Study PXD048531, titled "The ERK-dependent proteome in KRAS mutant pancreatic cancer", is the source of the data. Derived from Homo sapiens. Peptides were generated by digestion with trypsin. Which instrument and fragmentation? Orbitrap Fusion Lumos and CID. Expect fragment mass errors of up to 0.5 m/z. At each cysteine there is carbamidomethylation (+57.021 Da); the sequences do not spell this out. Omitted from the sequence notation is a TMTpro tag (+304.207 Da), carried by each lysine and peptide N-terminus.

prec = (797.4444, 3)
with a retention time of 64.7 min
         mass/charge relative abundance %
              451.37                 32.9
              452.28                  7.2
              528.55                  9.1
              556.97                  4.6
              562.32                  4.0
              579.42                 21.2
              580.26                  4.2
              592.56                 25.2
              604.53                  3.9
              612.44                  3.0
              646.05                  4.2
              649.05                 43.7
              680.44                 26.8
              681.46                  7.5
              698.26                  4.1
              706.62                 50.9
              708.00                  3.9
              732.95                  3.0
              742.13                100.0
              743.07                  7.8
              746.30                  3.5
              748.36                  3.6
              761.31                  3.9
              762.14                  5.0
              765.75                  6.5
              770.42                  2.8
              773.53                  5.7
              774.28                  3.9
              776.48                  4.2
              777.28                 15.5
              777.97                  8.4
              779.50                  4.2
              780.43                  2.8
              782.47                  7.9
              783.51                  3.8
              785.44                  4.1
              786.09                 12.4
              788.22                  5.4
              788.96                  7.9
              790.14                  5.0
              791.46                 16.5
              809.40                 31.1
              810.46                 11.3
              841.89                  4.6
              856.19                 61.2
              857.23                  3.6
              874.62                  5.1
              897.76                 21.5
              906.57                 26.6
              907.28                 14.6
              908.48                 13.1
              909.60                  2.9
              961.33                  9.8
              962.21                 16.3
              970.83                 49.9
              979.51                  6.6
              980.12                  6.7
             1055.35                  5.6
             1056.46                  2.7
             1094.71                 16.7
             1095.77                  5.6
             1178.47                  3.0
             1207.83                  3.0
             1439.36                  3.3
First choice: VAHGALSDGAIDAVETQK, 0.99
Formula: C91[13C]14H174N24[15N]4O34 | Monoisotopic mass: 2389.3098 Da | Error: +0.6 ppm | Share of listed intensity explained: 70% | From protein: Germinal-center associated nuclear protein (MCM3AP, O60318) | Location: 1431-1448 | Taxon: Homo sapiens | Precursor neutral mass: 2389.311 Da
Fragment assignments: 451.37 is y1 | 452.28 is y1 iso1 | 528.55 is b8 2+ | 556.97 is b9 2+ | 562.32 is y2-NH3 | 579.42 is y2 | 580.26 is y2 iso1 | 592.56 is b10 2+ | 604.53 is y8 2+ | 612.44 is b3 | 649.05 is b11 2+ | 680.44 is y3 | 681.46 is y3 iso1 | 706.62 is b12 2+ | 742.13 is b13 2+ | 809.40 is y4 | 810.46 is y4 iso1 | 856.19 is b15 2+ | 897.76 is b16-H2O 2+ | 906.57 is b16 2+ | 970.83 is b17 2+ | 979.51 is y6 | 1094.71 is y7 | 1095.77 is y7 iso1 | 1207.83 is y8